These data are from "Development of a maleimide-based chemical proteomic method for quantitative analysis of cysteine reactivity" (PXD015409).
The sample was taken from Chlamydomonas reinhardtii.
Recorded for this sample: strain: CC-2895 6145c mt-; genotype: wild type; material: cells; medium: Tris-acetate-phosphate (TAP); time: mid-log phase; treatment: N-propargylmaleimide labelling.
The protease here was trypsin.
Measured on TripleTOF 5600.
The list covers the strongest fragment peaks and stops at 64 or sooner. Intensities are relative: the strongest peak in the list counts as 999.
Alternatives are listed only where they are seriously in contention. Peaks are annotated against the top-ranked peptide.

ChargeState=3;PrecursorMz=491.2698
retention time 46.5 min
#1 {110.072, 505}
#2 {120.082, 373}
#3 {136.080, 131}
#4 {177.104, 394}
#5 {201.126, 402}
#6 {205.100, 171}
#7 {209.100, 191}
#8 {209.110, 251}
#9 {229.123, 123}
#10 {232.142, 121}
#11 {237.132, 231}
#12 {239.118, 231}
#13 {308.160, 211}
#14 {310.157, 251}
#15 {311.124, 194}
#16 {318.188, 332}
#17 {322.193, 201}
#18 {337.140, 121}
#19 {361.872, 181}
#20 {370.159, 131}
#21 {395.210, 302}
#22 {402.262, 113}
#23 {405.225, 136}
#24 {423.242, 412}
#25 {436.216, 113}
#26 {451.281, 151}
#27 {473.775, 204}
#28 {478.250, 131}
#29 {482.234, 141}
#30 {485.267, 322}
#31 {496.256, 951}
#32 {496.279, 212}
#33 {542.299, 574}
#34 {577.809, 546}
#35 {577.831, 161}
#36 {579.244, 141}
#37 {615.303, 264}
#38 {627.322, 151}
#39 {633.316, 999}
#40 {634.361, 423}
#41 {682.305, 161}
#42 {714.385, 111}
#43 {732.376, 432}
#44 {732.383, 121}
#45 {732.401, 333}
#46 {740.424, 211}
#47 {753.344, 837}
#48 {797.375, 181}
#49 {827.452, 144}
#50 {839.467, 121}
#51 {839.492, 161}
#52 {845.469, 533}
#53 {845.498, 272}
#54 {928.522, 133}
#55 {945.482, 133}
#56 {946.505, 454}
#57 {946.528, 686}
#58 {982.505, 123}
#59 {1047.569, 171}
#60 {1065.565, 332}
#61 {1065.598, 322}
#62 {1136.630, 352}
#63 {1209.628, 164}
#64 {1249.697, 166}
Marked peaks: 232.142 = y2 +GR; 395.210 = y3 +Y; 496.256 = y4 +T; 633.316 = y5 +H; 732.376 = y6 +V; 845.469 = y7 +L; 423.242 = y7^2; 946.505 = y8 +T; 542.299 = y9^2 +H; 577.809 = y10^2 +A; 634.361 = y11^2 +I; 205.100 = b2 +GF; 318.188 = b3 +I; 627.322 = b6 +AHT; 740.424 = b7 +L; 839.467 = b8 +V; 478.250 = y4-H2O; 615.303 = y5-H2O; 308.160 = y5-H2O^2; 714.385 = y6-H2O; 827.452 = y7-H2O; 928.522 = y8-H2O; 1065.565 = y9-H2O; 1249.697 = y11-H2O; 177.104 = a2; 485.267 = p-H2O^3; 239.118 = internal-HT; 110.072 = imm H; 120.082 = imm F
Candidate sequences:
#1 GFIAHTLVHTYGR, confident
Mods: none; Molecular formula: C68H102N20O17; Calculated mass: 1470.7732 Da; Error: +9.8 ppm; Matched intensity: 56%; Protein match: Eukaryotic translation initiation factor 3 subunit K (CHLRE_12g515650v5, A8JHW7); Species: Chlamydomonas reinhardtii; Measured neutral mass: 1470.788 Da; Stretches of unproven order: G1-F2, G12-R13